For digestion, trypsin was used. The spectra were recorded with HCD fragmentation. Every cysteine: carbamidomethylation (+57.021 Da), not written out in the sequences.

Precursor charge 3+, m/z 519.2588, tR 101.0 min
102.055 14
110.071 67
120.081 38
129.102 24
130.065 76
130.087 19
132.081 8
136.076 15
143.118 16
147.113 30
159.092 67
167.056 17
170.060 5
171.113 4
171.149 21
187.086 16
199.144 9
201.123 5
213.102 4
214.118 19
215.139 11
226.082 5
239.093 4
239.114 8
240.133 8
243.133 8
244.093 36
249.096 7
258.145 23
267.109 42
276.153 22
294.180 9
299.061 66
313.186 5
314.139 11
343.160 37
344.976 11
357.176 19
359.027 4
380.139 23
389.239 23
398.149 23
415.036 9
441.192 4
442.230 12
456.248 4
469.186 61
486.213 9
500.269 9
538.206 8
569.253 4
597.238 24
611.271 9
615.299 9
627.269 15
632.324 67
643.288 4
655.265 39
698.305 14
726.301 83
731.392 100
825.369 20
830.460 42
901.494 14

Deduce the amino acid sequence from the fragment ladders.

Precursor m/z 519.2588 at 3+ works out to 1554.755 Da neutral mass.

The y series is read from the C-terminus and starts from water plus a proton (19.018):
y1 147.113: +128.095 = K
y2 276.153: +129.040 = E
y3 389.239: +113.086 = L/I
y5 632.324: +243.085 = a gap (could be D + Q, or E + N, or G + W, in either order)
y6 731.392: +99.068 = V
y7 830.460: +99.068 = V
y8 901.494: +71.034 = A
What is left from the last y ion to MH+: 654.27 = an unresolved gap

b series, N-terminal residue first, counted from a proton (1.007):
b2 267.109: +266.102 = a gap (could be E + H, in either order)
b3 398.149: +131.040 = M
b4 469.186: +71.037 = A
b5 655.265: +186.079 = W
b6 726.301: +71.036 = A
b7 825.369: +99.068 = V

Partial sequence: [gap 266.102]MAWAVV[gap 243.085]LEK. Any L could be I.

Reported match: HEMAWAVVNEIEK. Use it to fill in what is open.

The gap of 266.102 is HE, calculated 266.102.
The gap of 243.085 is NE, calculated 243.086.
Whole peptide: calculated 1554.750 Da, measured 1554.755.

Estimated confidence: 0.99
Labelled peaks: 102.06 (imm E); 110.07 (imm H); 129.10 (y1-H2O); 130.09 (y1-NH3); 143.12 (AV-CO internal); 147.11 (y1); 159.09 (imm W); 171.11 (AV internal); 171.15 (VV-CO internal); 199.14 (VV internal); 214.12 (VN internal); 215.14 (EI-CO internal); 226.08 (NE-H2O internal); 239.11 (a2); 243.13 (EI internal); 244.09 (NE internal); 249.10 (b2-H2O); 258.15 (y2-H2O); 267.11 (b2); 276.15 (y2); 313.19 (VVN internal); 343.16 (VNE internal); 357.18 (NEI internal); 380.14 (b3-H2O); 389.24 (y3); 398.15 (b3); 441.19 (a4); 442.23 (VVNE internal); 456.25 (VNEI internal); 469.19 (b4); 500.27 (y4-H2O); 615.30 (y5-NH3); 627.27 (a5); 632.32 (y5); 655.27 (b5); 698.31 (a6); 726.30 (b6); 731.39 (y6); 825.37 (b7); 830.46 (y7); 901.49 (y8)